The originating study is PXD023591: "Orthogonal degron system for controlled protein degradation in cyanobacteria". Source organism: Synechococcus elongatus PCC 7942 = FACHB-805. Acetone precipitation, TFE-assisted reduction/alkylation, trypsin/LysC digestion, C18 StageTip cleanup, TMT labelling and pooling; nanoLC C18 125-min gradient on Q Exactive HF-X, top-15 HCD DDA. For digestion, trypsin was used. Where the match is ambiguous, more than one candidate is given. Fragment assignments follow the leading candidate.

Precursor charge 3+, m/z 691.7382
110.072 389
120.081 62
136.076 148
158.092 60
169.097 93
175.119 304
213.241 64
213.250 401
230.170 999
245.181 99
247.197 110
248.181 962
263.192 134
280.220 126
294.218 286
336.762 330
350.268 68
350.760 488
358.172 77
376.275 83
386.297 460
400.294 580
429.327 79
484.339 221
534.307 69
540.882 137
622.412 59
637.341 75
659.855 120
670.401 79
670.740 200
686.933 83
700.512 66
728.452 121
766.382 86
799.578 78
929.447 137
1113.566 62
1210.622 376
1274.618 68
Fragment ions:
- 175.12: y1
- 1274.62: y10
- 294.22: b1^2+
- 700.51: b2
- 350.76: b2^2+
- 799.58: b3
- 400.29: b3^2+
- 484.34: b5^2+
- 540.88: b6^2+
- 622.41: b7^2+
- 686.93: b8^2+
- 158.09: y1-NH3
- 637.34: y5-CH4SO
- 766.38: y6-CH4SO
- 929.45: y7-CH4SO
- 1113.57: y9-CH4SO
- 1210.62: y10-CH4SO
- 670.40: p-CH4SO^3+
- 110.07: immonium H
- 136.08: immonium Y
- 230.17: cleaved tag
Best candidate: [+229.1629]-K[+229.1629]LVPAIYEM[+15.9949]HLER [0.99]
Calculated mass: 2072.1858 Da; Bond coverage: 8 of 12; Source protein: Glucose-6-phosphate 1-dehydrogenase (zwf, P29686); Species: Synechococcus elongatus; Observed mass: 2072.193 Da